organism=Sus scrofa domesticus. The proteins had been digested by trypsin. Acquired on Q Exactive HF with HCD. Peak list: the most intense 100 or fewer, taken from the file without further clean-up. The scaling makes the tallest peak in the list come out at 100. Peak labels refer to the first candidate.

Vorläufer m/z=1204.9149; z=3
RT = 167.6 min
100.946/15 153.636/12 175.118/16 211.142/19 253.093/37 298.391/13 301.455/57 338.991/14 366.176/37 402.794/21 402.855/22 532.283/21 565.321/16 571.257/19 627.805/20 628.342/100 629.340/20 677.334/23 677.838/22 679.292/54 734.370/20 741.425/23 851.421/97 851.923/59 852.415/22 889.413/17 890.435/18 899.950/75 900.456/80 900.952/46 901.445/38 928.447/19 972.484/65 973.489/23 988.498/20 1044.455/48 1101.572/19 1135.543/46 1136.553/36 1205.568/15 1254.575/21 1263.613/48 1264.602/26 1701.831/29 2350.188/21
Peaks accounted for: 175.118 y1, 628.342 y5, 741.425 y6, 972.484 y8, 1135.543 y9, 1263.613 y10, 1701.831 y14, 851.421 y14^2+, 899.950 y15^2+, 928.447 y16^2+, 253.093 b2, 366.176 b3, 1044.455 b9, 571.257 b10^2+, 1254.575 b11, 627.805 b11^2+, 677.334 b12^2+, 211.142 int. LP, 679.292 int. PPPEEE, 629.340 y5 M+1, 677.838 b12^2+ M+1, 851.923 y14^2+ M+1, 900.456 y15^2+ M+1, 900.952 y15^2+ M+2, 901.445 y15^2+ M+3, 973.489 y8 M+1, 1136.553 y9 M+1
Top hit: DHLPPPEEEPLVLMC[Carbamidomethyl]GPPPMIQYAC[Carbamidomethyl]LPNLER (0.99)
PTMs: carbamidomethylation on C15 and carbamidomethylation on C25 | Calculated monoisotopic mass: 3611.7285 Da | Matched intensity: 75% | Bond coverage: 15 of 30 | Residues whose order the peaks leave open: D1-H2, P4-E9, L13-C15, P18-I21, A24-C25, P27-E30